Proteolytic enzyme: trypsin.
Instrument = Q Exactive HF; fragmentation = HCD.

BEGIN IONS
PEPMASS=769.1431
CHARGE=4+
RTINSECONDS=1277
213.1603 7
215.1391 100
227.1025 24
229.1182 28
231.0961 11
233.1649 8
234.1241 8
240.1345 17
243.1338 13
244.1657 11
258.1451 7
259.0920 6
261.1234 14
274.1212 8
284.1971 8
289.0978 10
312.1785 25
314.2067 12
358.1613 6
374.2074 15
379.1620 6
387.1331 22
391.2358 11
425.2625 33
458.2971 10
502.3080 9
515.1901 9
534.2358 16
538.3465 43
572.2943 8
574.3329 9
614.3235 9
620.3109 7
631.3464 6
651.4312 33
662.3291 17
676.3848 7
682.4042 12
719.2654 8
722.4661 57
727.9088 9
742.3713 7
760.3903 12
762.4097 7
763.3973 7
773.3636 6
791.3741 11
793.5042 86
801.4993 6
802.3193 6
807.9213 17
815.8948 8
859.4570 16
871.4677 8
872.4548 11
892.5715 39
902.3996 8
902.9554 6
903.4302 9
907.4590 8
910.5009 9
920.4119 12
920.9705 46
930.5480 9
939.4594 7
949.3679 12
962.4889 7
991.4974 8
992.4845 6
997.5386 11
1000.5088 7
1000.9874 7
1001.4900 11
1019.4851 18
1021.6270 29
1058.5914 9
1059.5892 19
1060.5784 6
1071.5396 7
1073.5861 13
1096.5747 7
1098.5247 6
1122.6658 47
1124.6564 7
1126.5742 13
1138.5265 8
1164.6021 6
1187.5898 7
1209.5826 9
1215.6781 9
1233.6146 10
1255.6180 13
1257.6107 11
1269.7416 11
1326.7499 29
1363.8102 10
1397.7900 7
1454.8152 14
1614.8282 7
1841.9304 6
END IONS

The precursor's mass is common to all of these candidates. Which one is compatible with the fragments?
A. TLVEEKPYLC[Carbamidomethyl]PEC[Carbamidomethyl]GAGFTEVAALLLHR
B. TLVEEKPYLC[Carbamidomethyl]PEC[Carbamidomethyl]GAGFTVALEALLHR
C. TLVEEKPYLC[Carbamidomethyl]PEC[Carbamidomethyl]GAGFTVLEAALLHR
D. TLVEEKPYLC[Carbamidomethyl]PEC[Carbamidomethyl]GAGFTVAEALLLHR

Answer: A
Matched b and y ion counts: 27 for A, 23 for B, 23 for C and 25 for D.

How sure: high, 99%
Fragment matches: internal LV = 213.1603, b2 = 215.1391, internal PE = 227.1025, internal VE = 229.1182, internal TE = 231.0961, internal EK-H2O = 240.1345, internal EK = 258.1451, internal EE = 259.0920, internal PY = 261.1234, internal LC[Carbamidomethyl] = 274.1212, internal C[Carbamidomethyl]GA = 289.0978, y2 = 312.1785, b3 = 314.2067, internal VEE = 358.1613, internal PYL = 374.2074, internal C[Carbamidomethyl]PE = 387.1331, y3 = 425.2625, y9-H2O(2+) = 502.3080, internal PEC[Carbamidomethyl]GA = 515.1901, internal PYLC[Carbamidomethyl] = 534.2358, y4 = 538.3465, b5 = 572.2943, y17(3+) = 614.3235, y5 = 651.4312, y6 = 722.4661, y14(2+) = 727.9088, y7 = 793.5042, y15(2+) = 807.9213, y16(2+) = 872.4548, y8 = 892.5715, y17(2+) = 920.9705, y26(3+) = 991.4974, y18-NH3(2+) = 992.4845, y18(2+) = 1000.9874, y18(2+) iso1 = 1001.4900, y9 = 1021.6270, b9 = 1073.5861, y10 = 1122.6658, y21(2+) = 1187.5898, b10 = 1233.6146, y11 = 1269.7416, y12 = 1326.7499, y13 = 1397.7900, y14 = 1454.8152, y15 = 1614.8282
Probable second peptide in the scan: GLLEESSFATLFPK (2+), giving y2 = 244.1657, b3 = 284.1971, y3 = 391.2358, y8 = 910.5009, y9 = 997.5386, y10 = 1126.5742, y11 = 1255.6180